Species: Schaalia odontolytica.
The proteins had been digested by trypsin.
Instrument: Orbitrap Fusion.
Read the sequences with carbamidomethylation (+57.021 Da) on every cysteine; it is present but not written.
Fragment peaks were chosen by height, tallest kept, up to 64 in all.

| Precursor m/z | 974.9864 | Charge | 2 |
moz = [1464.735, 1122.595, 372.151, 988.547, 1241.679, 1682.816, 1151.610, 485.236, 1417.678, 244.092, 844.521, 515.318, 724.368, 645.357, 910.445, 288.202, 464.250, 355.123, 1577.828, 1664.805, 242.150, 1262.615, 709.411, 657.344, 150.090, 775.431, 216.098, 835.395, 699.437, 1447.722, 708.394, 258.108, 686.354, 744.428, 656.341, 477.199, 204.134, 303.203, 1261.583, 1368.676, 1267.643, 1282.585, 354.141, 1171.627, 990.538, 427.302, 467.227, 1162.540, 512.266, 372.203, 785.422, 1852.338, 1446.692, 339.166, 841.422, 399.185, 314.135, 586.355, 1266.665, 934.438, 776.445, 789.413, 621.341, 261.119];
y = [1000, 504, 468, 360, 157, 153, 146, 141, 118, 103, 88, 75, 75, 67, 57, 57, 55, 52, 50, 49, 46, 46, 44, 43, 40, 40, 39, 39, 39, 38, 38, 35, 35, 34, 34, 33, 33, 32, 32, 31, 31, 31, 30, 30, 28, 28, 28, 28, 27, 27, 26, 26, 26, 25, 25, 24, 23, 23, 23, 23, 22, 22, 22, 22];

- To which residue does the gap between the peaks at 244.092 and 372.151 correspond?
  Gap: 128.059 | Match: glutamine (Q) | Residue mass: 128.059

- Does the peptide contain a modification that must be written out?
  Modifications to report: none.

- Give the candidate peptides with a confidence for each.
  #1 NEQLPTDYPFVNEVVGK | 99%

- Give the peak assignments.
  204.134 -> y2 | 216.098 -> a2 | 242.150 -> int QL | 244.092 -> b2 | 258.108 -> int EQ | 303.203 -> y3 | 314.135 -> int PTD | 354.141 -> b3-H2O | 355.123 -> b3-NH3 | 372.151 -> b3 | 467.227 -> b4-H2O | 477.199 -> int PTDY | 485.236 -> b4 | 645.357 -> y6 | 686.354 -> int PFVNEV | 744.428 -> y7 | 789.413 -> y14(2+) | 988.547 -> y9 | 1151.610 -> y10 | 1447.722 -> y13-NH3 | 1464.735 -> y13 | 1577.828 -> y14

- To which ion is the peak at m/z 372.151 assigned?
  The identity of the m/z 372.151 peak is b3: the first 3 residues (NEQ), charge 1+.

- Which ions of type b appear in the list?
  b2, b3 and b4.

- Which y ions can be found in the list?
  y2, y3, y6, y7, y9, y10, y13 and y14.